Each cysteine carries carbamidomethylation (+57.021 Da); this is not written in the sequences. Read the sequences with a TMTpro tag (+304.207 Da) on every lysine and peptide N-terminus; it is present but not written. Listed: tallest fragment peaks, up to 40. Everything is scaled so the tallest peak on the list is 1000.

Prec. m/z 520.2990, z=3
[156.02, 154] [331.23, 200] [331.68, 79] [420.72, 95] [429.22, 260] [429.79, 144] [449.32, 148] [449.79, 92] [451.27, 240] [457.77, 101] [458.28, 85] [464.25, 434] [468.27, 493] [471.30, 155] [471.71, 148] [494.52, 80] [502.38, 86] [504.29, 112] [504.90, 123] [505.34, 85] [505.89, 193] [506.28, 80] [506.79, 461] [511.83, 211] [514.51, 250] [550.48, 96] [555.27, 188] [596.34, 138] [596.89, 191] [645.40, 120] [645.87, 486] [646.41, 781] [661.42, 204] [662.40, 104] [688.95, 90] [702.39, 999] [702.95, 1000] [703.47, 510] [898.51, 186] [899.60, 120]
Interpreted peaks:
ion	m/z
y1 +H	156.02
y6	661.42
y6++	331.23
y8++ +PV	429.22
y9++ +G	457.77
b3 +GPW	645.40
b6 +GPV	898.51
b6++	449.79
b9++ +HGV	596.34
b10++ +V	645.87
y4-H2O	449.32
b4 or b11++	702.39
precursor-H2O+++	514.51
y6 13C	662.40
b6 13C	899.60
Top candidate: GPWGPVHGVVIH
Chance of being right: 0.99
Close rivals: nothing close
Matched intensity: 37% | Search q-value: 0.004 | From protein: N-acetylmuramoyl-L-alanine amidase domain-containing protein (KY5_5376c, A0A291QFY1) | Residues: 36-47 | Taxon: Streptomyces formicae | Neutral mass: 1557.875 Da | Specificity: one end was not made by the enzyme | Order not fixed by the main ion series: G1-W3, P5-V6, H7-V9

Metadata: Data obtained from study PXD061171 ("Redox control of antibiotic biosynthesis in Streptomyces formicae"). The sample was taken from Streptomyces formicae. Recorded for this sample: material: whole-cell biomass; medium: SFM agar; time: 5 days growth. Digest: trypsin. The fragmentation method was CID, and the measurements were made on Orbitrap Eclipse. Expect fragment mass errors of up to 0.5 m/z.